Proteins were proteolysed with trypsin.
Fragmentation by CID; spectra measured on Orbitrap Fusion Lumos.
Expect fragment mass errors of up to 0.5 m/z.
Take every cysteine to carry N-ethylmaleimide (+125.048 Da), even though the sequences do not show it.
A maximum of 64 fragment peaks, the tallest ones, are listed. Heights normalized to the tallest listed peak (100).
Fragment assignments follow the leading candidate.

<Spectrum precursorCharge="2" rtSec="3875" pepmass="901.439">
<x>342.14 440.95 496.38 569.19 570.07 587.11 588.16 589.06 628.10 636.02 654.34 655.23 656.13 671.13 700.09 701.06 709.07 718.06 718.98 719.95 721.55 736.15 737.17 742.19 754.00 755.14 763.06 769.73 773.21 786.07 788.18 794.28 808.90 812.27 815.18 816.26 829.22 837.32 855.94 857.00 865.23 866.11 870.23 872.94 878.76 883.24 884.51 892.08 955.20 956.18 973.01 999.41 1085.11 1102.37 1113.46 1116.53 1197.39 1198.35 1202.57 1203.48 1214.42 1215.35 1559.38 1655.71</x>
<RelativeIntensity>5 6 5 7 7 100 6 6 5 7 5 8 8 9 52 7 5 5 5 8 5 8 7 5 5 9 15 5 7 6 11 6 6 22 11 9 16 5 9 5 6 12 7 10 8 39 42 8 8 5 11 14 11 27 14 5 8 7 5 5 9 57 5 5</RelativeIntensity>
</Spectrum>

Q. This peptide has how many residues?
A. A total of 16 residues.

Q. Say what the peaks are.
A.
587.11: y5
1215.35: b11
700.09: y6
883.24: y8-NH3
1102.37: b10
812.27: y7-NH3
829.22: y7
1113.46: y10
999.41: y9
1085.11: b10-NH3
973.01: b9
671.13: b6-H2O
1214.42: y11
892.08: parent-H2O 2+
955.20: b9-H2O
569.19: y5-H2O
701.06: y6 isotope
786.07: b7-NH3
440.95: b4-H2O
1559.38: y14

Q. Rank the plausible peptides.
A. EITDETNVAELPEDVK
Match probability: 99%

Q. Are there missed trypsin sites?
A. It has none.

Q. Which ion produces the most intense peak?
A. That's y5 at m/z 587.11, in other words the last 5 residues (PEDVK), charge 1+.

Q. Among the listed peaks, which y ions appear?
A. y5, y6, y7, y9, y10, y11 and y14.